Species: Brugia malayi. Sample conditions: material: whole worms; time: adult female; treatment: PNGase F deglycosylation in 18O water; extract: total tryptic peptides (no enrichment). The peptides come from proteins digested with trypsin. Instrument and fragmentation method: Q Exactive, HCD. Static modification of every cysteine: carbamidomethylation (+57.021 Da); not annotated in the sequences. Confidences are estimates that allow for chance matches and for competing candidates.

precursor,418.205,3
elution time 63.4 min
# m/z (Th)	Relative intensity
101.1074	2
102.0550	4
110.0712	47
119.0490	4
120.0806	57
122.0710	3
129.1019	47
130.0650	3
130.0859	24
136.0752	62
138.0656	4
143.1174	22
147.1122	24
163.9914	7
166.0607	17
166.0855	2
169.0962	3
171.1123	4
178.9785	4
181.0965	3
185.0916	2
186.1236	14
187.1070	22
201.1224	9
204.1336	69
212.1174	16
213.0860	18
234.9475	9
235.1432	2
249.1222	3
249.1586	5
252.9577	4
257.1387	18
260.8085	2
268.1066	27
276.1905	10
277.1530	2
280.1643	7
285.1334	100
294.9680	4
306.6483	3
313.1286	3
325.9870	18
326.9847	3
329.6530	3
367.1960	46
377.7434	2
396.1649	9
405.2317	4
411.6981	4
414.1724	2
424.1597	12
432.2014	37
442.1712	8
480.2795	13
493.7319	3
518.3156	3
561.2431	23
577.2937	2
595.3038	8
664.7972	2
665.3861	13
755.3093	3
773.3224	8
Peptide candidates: {"FHFEPDLYGK": "99%"}
Modified residues: none
Molecular formula: C61H81N13O16
From protein: Glutathione peroxidase (Bm5237, A0A4E9FJY0)
Position in protein: 110-119
Species: Brugia malayi
Measured neutral mass: 1251.593 Da
Residues the ladder does not order: F1-H2
Fragment annotation: 147.1122 -> y1; 204.1336 -> y2; 367.1960 -> y3; 480.2795 -> y4; 595.3038 -> y5; 285.1334 -> b2; 432.2014 -> b3; 561.2431 -> b4; 329.6530 -> b5^2; 773.3224 -> b6; 129.1019 -> y1-H2O; 130.0859 -> y1-NH3; 186.1236 -> y2-H2O; 187.1070 -> y2-NH3; 577.2937 -> y5-H2O; 755.3093 -> b6-H2O; 257.1387 -> a2; 185.0916 -> PD-CO internal; 213.0860 -> PD internal; 249.1586 -> LY-CO internal; 277.1530 -> LY internal; 396.1649 -> HFE-H2O internal; 414.1724 -> HFE internal; 101.1074 -> immonium K; 102.0550 -> immonium E; 110.0712 -> immonium H; 120.0806 -> immonium F; 136.0752 -> immonium Y